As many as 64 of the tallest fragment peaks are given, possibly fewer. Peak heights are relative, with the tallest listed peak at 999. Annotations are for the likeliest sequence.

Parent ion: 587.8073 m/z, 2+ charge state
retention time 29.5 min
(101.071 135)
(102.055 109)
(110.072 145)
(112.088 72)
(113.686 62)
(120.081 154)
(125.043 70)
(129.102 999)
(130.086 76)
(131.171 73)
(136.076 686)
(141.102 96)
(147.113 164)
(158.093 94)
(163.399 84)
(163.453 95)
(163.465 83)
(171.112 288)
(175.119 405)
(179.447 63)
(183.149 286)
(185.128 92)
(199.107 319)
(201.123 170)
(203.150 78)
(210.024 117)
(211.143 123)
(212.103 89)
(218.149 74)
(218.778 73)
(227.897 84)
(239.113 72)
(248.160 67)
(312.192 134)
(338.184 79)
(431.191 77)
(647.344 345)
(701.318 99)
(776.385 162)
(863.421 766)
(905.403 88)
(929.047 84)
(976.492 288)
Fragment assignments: {"imm. Q": 101.071, "imm. E": 102.055, "imm. R-NH3": 112.088, "y1-NH3": 158.093, "a2": 171.112, "y1": 175.119, "b2": 199.107, "b3": 312.192, "y6": 647.344, "y7": 776.385, "y8": 863.421, "y9": 976.492}
Peptide call: TPLSESGVTQR, 0.99
Calculated monoisotopic mass: 1173.5990 Da; Matched intensity: 40%; Cleavages seen: 5 of 10; Precursor neutral mass: 1173.600 Da

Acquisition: The sample under study is from Sus scrofa domesticus. Digestion: trypsin. The data come from Q Exactive.